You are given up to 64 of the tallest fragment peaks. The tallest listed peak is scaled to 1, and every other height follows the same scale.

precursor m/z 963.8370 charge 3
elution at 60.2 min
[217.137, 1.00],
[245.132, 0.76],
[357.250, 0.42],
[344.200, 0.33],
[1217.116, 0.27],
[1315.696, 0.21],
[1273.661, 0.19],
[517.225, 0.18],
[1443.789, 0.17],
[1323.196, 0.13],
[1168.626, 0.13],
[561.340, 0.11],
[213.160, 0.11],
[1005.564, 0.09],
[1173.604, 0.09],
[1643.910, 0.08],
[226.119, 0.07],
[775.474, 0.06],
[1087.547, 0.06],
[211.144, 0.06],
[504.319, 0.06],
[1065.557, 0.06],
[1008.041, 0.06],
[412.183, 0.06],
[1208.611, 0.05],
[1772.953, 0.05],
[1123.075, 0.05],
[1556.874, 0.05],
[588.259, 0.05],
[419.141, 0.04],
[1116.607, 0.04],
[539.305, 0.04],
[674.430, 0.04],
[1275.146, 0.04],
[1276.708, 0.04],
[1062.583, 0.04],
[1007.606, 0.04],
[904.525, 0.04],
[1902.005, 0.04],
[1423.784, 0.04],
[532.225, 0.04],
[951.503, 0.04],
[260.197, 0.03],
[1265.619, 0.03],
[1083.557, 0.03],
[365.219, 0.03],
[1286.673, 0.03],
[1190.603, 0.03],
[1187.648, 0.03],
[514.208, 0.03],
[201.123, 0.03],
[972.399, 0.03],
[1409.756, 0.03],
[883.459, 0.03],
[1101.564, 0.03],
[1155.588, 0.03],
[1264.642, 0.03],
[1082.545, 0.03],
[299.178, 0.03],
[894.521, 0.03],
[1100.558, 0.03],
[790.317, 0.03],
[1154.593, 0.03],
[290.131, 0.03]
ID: MIVLSTDDLEESIKFYTETLGFPLK, almost certain, 99%
PTMs: none
Molecular formula: C133H209N27O42S
Precursor error: +4.2 ppm
Cleavages seen: 22 of 24
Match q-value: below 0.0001
Protein's organism: Frankia alni
Annotated peaks:
| m/z | ion |
|---|---|
| 201.12 | int. LS |
| 211.14 | int. PL |
| 213.16 | int. IV |
| 217.14 | a2 |
| 245.13 | b2 |
| 260.20 | y2 |
| 344.20 | b3 |
| 357.25 | y3 |
| 419.14 | int. STDD |
| 504.32 | y4 |
| 561.34 | y5 |
| 674.43 | y6 |
| 775.47 | y7 |
| 904.53 | y8 |
| 951.50 | y16 2+ |
| 1005.56 | y9 |
| 1008.04 | y17 2+ |
| 1065.56 | y18 2+ |
| 1123.08 | y19 2+ |
| 1168.63 | y10 |
| 1173.60 | y20 2+ |
| 1208.61 | y21-NH3 2+ |
| 1217.12 | y21 2+ |
| 1264.64 | y22-H2O 2+ |
| 1273.66 | y22 2+ |
| 1315.70 | y11 |
| 1323.20 | y23 2+ |
| 1443.79 | y12 |
| 1556.87 | y13 |
| 1643.91 | y14 |
| 1772.95 | y15 |
| 1902.01 | y16 |

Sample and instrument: Sampled organism(s): Frankia alni ACN14a. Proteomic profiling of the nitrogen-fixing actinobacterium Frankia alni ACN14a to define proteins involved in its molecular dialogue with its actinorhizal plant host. Recorded for this sample: strain: ACN14a. enzyme=trypsin. Spectra were acquired on Q Exactive.